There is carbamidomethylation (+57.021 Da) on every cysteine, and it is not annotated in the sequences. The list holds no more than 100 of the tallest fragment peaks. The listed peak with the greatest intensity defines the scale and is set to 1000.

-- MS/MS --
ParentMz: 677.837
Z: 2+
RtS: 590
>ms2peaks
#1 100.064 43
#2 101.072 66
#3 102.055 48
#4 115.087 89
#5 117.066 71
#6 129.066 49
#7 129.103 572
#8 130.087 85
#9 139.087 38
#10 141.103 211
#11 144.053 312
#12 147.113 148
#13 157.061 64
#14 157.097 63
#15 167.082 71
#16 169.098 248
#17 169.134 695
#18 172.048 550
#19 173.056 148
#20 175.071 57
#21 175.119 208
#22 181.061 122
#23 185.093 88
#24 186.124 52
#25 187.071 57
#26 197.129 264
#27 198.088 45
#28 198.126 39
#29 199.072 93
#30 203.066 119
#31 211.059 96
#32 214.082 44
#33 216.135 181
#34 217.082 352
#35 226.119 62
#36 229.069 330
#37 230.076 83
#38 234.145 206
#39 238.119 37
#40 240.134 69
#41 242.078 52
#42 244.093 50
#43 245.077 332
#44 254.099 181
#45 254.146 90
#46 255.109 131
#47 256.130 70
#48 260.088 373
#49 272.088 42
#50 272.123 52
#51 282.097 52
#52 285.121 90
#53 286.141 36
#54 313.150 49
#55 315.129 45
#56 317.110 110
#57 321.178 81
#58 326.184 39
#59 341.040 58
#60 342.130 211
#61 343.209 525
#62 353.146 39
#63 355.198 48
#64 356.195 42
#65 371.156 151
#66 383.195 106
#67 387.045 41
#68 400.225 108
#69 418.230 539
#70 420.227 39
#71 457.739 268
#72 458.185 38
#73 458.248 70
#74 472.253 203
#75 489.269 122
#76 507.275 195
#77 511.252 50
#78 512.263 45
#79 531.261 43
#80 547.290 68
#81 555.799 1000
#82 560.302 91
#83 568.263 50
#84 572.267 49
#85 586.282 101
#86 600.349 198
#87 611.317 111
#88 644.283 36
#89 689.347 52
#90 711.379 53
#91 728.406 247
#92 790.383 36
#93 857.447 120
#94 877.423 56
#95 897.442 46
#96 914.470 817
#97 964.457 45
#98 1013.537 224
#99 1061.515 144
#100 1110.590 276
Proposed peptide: DEPVGEQKEPAR
Est. probability: 0.99
Modified residues: none | Explained intensity: 40% | Source protein: Microtubule associated protein 1A (MAP1A, A0ABI7Z5R3) | Order taken from the database: D1-E2, P10-A11
What each peak is:
  101.072 Imm-Q
  102.055 Imm-E
  175.119 y1
  217.082 a2
  245.077 b2
  286.141 internal VGE
  315.129 internal GEQ
  326.184 y3-NH3
  342.130 b3
  343.209 y3
  355.198 internal KEP
  356.195 y6-NH3^2
  383.195 internal EPVG
  420.227 y7-H2O^2
  457.739 y8^2
  472.253 y4
  507.275 y9^2
  511.252 internal PVGEQ
  547.290 y10-NH3^2
  555.799 y10^2
  600.349 y5
  611.317 y11-H2O^2
  711.379 y6-NH3
  728.406 y6
  857.447 y7
  897.442 y8-NH3
  914.470 y8
  1013.537 y9
  1110.590 y10

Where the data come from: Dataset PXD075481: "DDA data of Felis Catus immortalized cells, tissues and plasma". Sample organism: Felis catus. Conditions of this sample: material: brain tissue; health: healthy. Digestion: trypsin. Spectra were recorded on Q Exactive HF using HCD fragmentation.